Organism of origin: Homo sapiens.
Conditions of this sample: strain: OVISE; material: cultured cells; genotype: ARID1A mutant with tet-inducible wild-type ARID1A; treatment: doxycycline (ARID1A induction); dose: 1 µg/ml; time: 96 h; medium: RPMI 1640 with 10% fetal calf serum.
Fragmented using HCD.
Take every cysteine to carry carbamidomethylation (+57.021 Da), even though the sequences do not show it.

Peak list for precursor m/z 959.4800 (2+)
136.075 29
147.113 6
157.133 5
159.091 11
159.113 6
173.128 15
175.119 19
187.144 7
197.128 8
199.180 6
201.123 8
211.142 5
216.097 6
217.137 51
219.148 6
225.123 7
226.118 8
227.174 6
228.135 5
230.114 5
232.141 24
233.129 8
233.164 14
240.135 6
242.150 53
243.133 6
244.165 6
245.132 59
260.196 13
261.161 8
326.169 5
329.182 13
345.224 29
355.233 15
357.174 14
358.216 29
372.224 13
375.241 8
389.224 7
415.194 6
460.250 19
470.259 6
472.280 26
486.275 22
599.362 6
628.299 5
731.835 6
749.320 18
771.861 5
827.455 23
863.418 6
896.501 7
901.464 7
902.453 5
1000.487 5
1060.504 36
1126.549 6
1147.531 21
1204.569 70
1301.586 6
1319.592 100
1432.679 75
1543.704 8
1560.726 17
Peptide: MLLQLDGSTPICEDIGR
ID confidence: 99%
Also possible: none
Molecular formula: C80H136N22O28S2
Monoisotopic mass: 1916.9336 Da
Precursor mass error: +6.2 ppm
Cleavages seen: 12 of 16
Protein: Mitochondrial-processing peptidase subunit beta (PMPCB, O75439)
Species: Homo sapiens
Order taken from the database: M1-L2, T9-I11, C12-E13
Interpreted peaks: y1 = 175.119, internal LL-CO = 199.180, internal PI = 211.142, a2 = 217.137, internal LL = 227.174, y2 = 232.141, internal LQ = 242.150, b2 = 245.132, y3 = 345.224, internal LLQ = 355.233, internal QLD = 357.174, b3 = 358.216, y4 = 460.250, internal LQLD = 470.259, b4 = 486.275, b5 = 599.362, y6 = 749.320, y14-H2O^2 = 771.861, y9 = 1060.504, y10 = 1147.531, y11 = 1204.569, y12-H2O = 1301.586, y12 = 1319.592, y13 = 1432.679, y14-NH3 = 1543.704, y14 = 1560.726